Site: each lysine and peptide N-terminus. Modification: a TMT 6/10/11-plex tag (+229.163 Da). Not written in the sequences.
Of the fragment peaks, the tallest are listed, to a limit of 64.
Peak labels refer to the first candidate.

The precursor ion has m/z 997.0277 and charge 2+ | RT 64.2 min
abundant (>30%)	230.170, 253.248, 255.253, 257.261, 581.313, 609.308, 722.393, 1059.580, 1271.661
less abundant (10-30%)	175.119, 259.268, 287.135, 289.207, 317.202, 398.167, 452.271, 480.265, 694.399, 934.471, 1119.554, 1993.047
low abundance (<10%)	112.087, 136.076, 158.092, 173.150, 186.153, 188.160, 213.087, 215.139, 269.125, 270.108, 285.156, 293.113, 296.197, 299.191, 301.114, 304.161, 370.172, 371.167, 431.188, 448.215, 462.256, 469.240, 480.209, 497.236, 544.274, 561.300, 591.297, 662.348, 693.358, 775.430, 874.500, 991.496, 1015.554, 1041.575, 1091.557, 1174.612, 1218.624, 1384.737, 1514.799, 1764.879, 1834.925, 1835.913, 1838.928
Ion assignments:
175.119  y1
304.161  y2
448.215  y4
561.300  y5
662.348  y6
775.430  y7
874.500  y8
1059.580  y10
1174.612  y11
1271.661  y12
1384.737  y13
317.202  b1
480.265  b2
609.308  b3
722.393  b4
934.471  b6
991.496  b7
1119.554  b8
1218.624  b9
158.092  y1-NH3
287.135  y2-NH3
431.188  y4-NH3
544.274  y5-NH3
1041.575  y10-H2O
462.256  b2-H2O
591.297  b3-H2O
289.207  a1
452.271  a2
581.313  a3
694.399  a4
1091.557  a8
1993.047  prec
213.087  internal PD
215.139  internal IT
270.108  internal PDG
285.156  internal GQV
293.113  internal YE
301.114  internal DGQ
398.167  internal PDGQ
497.236  internal PDGQV
112.087  R-NH3 immonium
136.076  Y immonium
230.170  intact tag
Candidates: {"SYELPDGQVITIGSER": "almost certain, 99%"}
PTMs: only the fixed ones
Chemical formula: C84[13C]4H142N21[15N]O30
Monoisotopic mass: 1992.0367 Da
Share of listed intensity explained: 75%
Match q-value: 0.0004
Protein: Actin (KIW84_015779, A0A9D5BRJ8)
Position in protein: 241-256
Precursor neutral mass: 1992.041 Da
Order taken from the database: G13-S14

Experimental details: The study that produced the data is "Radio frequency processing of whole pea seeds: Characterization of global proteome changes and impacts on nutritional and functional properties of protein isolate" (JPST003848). Derived from Lathyrus oleraceus subsp. oleraceus. Recorded for this sample: material: seed protein isolate. Protease used: trypsin. Mass spectrometer: Q Exactive.